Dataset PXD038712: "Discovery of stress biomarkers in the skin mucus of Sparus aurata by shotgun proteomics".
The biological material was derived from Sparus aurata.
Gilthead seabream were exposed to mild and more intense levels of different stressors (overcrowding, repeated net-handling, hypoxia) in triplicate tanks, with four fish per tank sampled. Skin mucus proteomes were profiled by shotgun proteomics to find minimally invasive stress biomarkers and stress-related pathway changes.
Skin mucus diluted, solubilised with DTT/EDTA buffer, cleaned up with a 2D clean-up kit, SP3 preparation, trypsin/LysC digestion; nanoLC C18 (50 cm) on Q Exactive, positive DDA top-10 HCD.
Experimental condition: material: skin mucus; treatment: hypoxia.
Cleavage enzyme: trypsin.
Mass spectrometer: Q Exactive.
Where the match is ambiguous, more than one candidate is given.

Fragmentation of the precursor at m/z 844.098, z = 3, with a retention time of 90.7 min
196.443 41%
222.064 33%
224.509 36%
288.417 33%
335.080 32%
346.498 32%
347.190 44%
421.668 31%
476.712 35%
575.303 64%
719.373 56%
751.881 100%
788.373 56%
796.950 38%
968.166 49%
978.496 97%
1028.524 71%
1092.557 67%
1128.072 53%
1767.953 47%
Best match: QVIREVTEFERDPQLDIDAEK, probability 0.90
PTMs: none
Explained intensity: 54%
Bond coverage: 5 of 20
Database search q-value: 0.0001
Protein match: Envoplakin a (evpla, A0A671YGU6)
Protein positions: 987-1007
Observed mass: 2529.272 Da
Order not shown by the fragments: Q1-E8, F9-D12, P13-D16, I17-D18, E20-K21
Peak annotations:
751.881 b12²⁺
978.496 b16²⁺
1028.524 y9
1092.557 b18²⁺
575.303 y5
788.373 y13²⁺
1128.072 b19²⁺
347.190 y3